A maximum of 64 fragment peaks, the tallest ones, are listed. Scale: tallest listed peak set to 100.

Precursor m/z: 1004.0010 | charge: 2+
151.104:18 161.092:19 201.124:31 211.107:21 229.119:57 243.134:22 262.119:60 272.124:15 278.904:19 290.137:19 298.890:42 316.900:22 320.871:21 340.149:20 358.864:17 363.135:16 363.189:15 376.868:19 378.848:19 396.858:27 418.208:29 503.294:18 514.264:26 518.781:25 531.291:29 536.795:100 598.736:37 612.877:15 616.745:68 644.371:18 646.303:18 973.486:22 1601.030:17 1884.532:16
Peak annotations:
- y2, 161.092
- b2, 262.119
- y3-H2O, 272.124
- y3, 290.137
- b4, 418.208
- a5, 503.294
- b5-NH3, 514.264
- b5, 531.291
- b6, 644.371
- b9, 973.486
Likeliest peptide: FNVGIIDDVTNTSLEVEAA, probability 90%
Calculated mass: 2005.9844 Da | Mass error: +1.5 ppm | Explained intensity: 27% | Cleavages seen: 7 of 18 | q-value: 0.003 | Protein: Pyruvate:ferredoxin oxidoreductase (DFE_3289, A0A2Z6B3I9) | Residues: 390-408 | Taxon: Desulfovibrio ferrophilus | Specificity: one end was not made by the enzyme | Order not fixed by the main ion series: F1-N2, V3-G4, D7-V9, T10-V16

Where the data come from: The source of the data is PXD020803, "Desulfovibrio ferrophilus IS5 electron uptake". The sample under study is from Desulfovibrio ferrophilus. Conditions of this sample: strain: IS5; material: whole cells. Digestion protease: trypsin. The peptides were measured on Q Exactive HF.